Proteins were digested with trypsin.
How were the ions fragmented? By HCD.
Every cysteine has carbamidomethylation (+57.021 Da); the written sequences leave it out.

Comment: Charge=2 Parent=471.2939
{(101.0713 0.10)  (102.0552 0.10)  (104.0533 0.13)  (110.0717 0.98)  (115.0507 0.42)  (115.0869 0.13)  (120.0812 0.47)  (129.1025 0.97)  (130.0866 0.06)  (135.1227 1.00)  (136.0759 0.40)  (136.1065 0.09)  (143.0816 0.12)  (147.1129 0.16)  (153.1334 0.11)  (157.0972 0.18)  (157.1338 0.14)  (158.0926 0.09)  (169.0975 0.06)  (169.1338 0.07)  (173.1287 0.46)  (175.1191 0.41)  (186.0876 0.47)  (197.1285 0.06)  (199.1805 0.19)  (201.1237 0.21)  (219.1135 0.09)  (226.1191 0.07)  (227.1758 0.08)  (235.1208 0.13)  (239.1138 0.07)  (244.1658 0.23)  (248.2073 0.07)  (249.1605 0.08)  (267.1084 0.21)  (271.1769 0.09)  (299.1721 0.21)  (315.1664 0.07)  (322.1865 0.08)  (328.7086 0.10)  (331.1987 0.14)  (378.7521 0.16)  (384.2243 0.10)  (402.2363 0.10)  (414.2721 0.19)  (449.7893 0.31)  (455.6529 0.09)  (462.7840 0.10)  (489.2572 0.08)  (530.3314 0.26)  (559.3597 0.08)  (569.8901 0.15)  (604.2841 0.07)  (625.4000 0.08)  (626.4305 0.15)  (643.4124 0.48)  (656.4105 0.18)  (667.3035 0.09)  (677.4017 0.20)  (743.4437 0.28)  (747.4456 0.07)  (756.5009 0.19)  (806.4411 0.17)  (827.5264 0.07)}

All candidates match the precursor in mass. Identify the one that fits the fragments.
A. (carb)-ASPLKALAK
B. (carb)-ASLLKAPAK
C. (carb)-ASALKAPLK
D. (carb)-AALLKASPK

Option D. Totals of matched b and y ions: 4 for A, 5 for B, 4 for C and 12 for D.

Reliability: high, 99%
Fragment matches: y1-18 at 129.1025 | y6 at 643.4124 | b2 at 186.0876 | b1 at 115.0507 | y5 at 530.3314 | y2 at 244.1658 | b3 at 299.1721 | y8^2 at 414.2721 | y7 at 756.5009 | y1 at 147.1129 | y7^2 at 378.7521 | y3 at 331.1987 | prec-17^2 at 462.7840 | y4 at 402.2363 | y4-18 at 384.2243 | a2 at 158.0926 | a3 at 271.1769 | y6-18 at 625.4000 | y1-17 at 130.0866